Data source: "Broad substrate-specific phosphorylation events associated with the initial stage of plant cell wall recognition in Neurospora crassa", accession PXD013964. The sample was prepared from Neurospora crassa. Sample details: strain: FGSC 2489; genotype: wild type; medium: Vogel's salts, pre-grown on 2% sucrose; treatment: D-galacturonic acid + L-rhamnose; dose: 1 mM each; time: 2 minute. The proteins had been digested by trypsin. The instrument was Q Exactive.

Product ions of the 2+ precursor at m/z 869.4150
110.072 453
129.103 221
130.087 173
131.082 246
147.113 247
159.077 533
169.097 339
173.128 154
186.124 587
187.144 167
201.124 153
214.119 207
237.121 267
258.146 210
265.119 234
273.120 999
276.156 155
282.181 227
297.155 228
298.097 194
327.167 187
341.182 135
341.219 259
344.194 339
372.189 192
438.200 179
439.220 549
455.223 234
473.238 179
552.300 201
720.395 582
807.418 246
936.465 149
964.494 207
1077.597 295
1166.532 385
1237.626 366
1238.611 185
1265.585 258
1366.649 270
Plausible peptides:
1. SANVTVDDESPALYEK (confidence 0.99)
PTMs: none
Calculated mass: 1736.8105 Da
Intensity explained: 71%
Bond coverage: 12 of 15
From protein: HMA domain-containing protein (NCU03368, Q1K4Z9)
Location: 47-62
Neutral mass: 1736.815 Da
Order taken from the database: S1-A2, P11-A12
Assigned peaks: 147.11 = y1, 276.16 = y2, 439.22 = y3, 552.30 = y4, 720.40 = y6, 807.42 = y7, 936.47 = y8, 1166.53 = y10, 1265.59 = y11, 1366.65 = y12, 159.08 = b2, 273.12 = b3, 372.19 = b4, 473.24 = b5, 129.10 = y1-H2O, 130.09 = y1-NH3, 258.15 = y2-H2O, 455.22 = b5-H2O, 131.08 = a2, 344.19 = a4, 169.10 = internal PA, 173.13 = internal VT-CO, 186.12 = internal NV-CO, 201.12 = internal VT, 214.12 = internal NV, 282.18 = internal PAL